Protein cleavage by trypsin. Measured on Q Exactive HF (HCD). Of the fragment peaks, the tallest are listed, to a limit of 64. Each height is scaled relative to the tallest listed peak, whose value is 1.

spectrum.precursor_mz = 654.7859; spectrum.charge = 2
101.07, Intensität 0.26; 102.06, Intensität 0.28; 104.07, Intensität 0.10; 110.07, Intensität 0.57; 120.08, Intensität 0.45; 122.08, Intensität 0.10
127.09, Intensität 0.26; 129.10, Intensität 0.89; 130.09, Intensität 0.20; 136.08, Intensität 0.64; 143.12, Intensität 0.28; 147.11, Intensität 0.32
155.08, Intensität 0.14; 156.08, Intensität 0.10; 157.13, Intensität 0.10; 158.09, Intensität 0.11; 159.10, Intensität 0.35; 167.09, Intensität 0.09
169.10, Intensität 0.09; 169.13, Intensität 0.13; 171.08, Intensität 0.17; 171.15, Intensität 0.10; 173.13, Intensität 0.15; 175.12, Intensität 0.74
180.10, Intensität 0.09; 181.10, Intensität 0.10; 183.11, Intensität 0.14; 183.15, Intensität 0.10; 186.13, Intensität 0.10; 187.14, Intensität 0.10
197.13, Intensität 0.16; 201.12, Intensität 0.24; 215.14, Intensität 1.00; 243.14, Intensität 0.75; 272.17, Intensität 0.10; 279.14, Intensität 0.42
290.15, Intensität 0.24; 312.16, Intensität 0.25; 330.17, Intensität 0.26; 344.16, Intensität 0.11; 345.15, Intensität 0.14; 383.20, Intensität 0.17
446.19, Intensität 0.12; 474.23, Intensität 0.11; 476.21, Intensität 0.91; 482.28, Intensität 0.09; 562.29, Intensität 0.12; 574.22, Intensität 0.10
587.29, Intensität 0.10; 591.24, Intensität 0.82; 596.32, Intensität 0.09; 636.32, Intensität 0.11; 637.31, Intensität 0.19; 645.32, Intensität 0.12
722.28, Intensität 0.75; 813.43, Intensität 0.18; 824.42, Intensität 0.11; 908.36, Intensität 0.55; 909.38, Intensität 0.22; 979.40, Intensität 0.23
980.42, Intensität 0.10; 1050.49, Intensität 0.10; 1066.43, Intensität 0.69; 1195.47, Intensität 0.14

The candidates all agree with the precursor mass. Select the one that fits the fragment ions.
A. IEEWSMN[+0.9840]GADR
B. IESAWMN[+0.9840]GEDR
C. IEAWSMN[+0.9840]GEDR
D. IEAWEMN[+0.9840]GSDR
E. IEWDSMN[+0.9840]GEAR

Final answer: B, IESAWMN[+0.9840]GEDR. Series b and y, matched ions: 5 for A, 12 for B, 9 for C, 5 for D and 4 for E.

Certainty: almost certain, 99%
Identified fragments: 175.12 y1, 290.15 y2, 476.21 y4, 591.24 y5, 722.28 y6, 908.36 y7, 979.40 y8, 1066.43 y9, 1195.47 y10, 243.14 b2, 330.17 b3, 587.29 b5, 158.09 y1-17, 574.22 y5-17, 312.16 b3-18, 383.20 b4-18, 215.14 a2, 102.06 imm E, 159.10 imm W